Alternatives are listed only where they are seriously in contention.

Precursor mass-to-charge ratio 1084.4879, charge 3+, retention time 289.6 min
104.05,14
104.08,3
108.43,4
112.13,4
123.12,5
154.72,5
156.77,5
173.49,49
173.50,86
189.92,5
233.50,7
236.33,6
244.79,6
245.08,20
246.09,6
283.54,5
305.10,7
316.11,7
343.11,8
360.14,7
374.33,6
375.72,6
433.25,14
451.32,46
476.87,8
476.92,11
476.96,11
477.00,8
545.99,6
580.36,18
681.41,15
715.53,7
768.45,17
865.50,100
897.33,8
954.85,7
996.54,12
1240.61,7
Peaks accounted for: 451.32: y1+ +K(+304.21), 580.36: y2+ +E, 681.41: y3+ +T, 768.45: y4+ +S, 865.50: y5+ +P, 433.25: y5++, 996.54: y6+ +M, 1240.61: y8+ +DE, 305.10: b2+ +(+42.01)-MM, 897.33: b7+, 375.72: y4-H2O++, 245.08: DE internal, 246.09: MN internal, 316.11: DEA internal, 360.14: MNN internal, 104.05: immonium M
Ranked matches:
- (+42.01)-MMNNSNYSDASGLGLVDEADEMPSTEK(+304.21) [very likely]
Elemental formula: C127[13C]7H212N32[15N]2O53S3 | Precursor error: +4.4 ppm | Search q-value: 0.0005 | Measured neutral mass: 3250.442 Da | Order not fixed by the main ion series: M1-M2, N3-Y7, S8-A19, D20-E21

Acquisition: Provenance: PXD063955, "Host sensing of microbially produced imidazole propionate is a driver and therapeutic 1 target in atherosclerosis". The sample derives from Mus musculus. The digestion used trypsin. The fragmentation method was HCD, and the measurements were made on Orbitrap Fusion.